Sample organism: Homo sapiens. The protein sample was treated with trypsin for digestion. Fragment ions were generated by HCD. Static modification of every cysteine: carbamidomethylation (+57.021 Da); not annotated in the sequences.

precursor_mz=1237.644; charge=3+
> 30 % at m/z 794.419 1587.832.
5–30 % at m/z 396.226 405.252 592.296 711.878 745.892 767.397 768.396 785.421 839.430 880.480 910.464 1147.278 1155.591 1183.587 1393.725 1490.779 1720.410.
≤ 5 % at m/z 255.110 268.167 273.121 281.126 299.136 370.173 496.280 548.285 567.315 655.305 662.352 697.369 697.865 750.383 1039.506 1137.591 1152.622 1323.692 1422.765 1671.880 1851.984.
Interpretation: GSQPPSTLAAELSTSPAVQSTLPPPLPVATQ(deam)HICEK
Probability correct: 0.90
Other possibilities: n/a
Formula: C162H264N42O55S
From protein: E3 ubiquitin-protein ligase RNF25 (RNF25, Q96BH1)
Location: 283-318
Protein's organism: Homo sapiens
Peaks accounted for: 255.110 -> b3-18; 268.167 -> internal PAV; 273.121 -> b3; 370.173 -> b4; 396.226 -> internal PAVQ; 405.252 -> internal LPPP; 496.280 -> internal PPSTL; 567.315 -> internal PPSTLA; 592.296 -> y10^2+; 655.305 -> b7; 697.369 -> y12^2+; 697.865 -> y12^2+ M+1; 745.892 -> y13^2+; 750.383 -> b8-18; 768.396 -> b8; 785.421 -> y14-18^2+; 794.419 -> y14^2+; 839.430 -> b9; 910.464 -> b10; 1039.506 -> b11; 1183.587 -> y10; 1393.725 -> y12; 1490.779 -> y13; 1587.832 -> y14